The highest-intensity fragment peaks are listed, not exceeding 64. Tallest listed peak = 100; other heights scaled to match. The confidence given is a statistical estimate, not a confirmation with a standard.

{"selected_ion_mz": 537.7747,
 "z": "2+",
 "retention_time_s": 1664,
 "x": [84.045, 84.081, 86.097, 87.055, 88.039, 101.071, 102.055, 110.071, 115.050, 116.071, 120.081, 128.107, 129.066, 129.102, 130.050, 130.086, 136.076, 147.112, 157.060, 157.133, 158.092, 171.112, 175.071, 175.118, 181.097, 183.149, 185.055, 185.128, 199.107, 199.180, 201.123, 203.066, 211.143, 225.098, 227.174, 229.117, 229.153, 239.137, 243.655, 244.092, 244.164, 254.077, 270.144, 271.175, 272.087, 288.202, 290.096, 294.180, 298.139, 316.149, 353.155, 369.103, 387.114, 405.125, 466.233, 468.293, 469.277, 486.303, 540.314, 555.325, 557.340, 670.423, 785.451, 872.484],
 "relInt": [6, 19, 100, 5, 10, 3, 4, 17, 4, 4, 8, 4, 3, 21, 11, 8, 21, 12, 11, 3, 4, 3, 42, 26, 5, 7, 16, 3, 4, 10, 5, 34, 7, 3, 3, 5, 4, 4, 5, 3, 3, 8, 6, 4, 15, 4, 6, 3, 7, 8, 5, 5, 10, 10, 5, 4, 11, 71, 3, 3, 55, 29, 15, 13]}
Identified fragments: 86.10: L/I immonium, 486.30: y4, 557.34: y5, 175.07: a2, 203.07: b2, 670.42: y6, 175.12: y1, 185.06: b2-H2O, 272.09: b3-H2O, 785.45: y7, 872.48: y8, 469.28: y4-NH3, 88.04: a1, 405.13: b4, 387.11: b4-H2O, 316.15: internal SDL, 298.14: internal SDL-H2O, 290.10: b3, 270.14: internal APT, 201.12: internal DL-CO, 229.12: internal DL, 181.10: internal PT-H2O, 271.18: y2-NH3, 468.29: y4-H2O, 199.11: internal PT, 288.20: y2, 158.09: y1-NH3, 185.13: internal LA, 540.31: y5-NH3, 157.13: internal LA-CO, 171.11: internal PT-CO
Leading candidate: DSSDLAPTLR (99%)
PTMs: none; Elemental formula: C44H75N13O18; Precursor mass error: -0.4 ppm; Intensity explained: 69%; Backbone bonds with an ion: 7 of 9; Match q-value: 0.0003; Protein: Cell division control protein 24 (CDC24, P11433); Location: 99-108; Residues whose order the peaks leave open: D1-S2, P7-T8

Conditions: The specimen is from Saccharomyces cerevisiae. Proteins were proteolysed with trypsin. Acquisition was done on Q Exactive HF.